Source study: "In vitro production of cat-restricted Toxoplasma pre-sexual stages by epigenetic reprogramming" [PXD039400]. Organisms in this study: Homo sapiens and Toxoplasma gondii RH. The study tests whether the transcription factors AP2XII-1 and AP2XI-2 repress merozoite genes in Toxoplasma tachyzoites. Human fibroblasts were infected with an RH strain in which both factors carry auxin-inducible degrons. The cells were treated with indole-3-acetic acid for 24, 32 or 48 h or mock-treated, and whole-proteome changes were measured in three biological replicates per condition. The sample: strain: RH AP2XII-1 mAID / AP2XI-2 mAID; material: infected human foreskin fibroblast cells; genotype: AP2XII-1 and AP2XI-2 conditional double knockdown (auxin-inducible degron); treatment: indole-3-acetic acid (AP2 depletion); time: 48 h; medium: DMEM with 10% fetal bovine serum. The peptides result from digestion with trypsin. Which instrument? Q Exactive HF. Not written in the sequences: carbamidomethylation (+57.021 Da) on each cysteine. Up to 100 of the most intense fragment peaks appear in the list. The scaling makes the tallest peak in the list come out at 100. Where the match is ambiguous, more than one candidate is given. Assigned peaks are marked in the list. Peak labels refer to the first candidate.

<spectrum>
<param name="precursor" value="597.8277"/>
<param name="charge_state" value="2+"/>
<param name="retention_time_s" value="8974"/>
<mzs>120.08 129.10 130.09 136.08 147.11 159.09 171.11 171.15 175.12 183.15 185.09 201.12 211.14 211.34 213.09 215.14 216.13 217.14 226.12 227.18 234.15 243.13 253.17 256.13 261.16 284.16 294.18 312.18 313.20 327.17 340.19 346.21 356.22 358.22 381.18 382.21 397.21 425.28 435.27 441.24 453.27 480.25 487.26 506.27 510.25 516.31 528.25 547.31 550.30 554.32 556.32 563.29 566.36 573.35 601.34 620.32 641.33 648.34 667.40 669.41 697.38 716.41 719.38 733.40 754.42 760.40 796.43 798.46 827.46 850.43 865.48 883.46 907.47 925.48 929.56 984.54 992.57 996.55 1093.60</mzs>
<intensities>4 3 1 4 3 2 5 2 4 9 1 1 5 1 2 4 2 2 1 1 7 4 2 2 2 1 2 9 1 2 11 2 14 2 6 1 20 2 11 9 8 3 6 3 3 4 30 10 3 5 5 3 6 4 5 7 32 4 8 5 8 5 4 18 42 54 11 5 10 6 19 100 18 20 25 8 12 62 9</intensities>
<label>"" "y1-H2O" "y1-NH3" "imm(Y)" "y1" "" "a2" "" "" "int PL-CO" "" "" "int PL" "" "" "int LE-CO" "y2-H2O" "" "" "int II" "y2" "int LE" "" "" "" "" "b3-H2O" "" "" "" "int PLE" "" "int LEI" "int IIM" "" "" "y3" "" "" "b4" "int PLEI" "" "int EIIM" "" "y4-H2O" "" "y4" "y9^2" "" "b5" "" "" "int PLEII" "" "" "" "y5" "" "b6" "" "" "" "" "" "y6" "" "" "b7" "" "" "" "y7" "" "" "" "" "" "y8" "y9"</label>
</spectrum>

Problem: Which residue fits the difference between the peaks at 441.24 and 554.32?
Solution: The spacing of 113.08 matches leucine or isoleucine (L/I), whose residue mass is 113.08.

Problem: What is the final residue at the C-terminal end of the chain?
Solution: Lysine, written K.

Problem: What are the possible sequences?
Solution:
1) TPLEIIMYSK: 99%
Likely also present: LREVFDFIR, 2+, precursor 597.84. Ions: 175.12 y1 | 435.27 y3 | 550.30 y4 | 760.40 b6 | 796.43 y6 | 907.47 b7 | 925.48 y7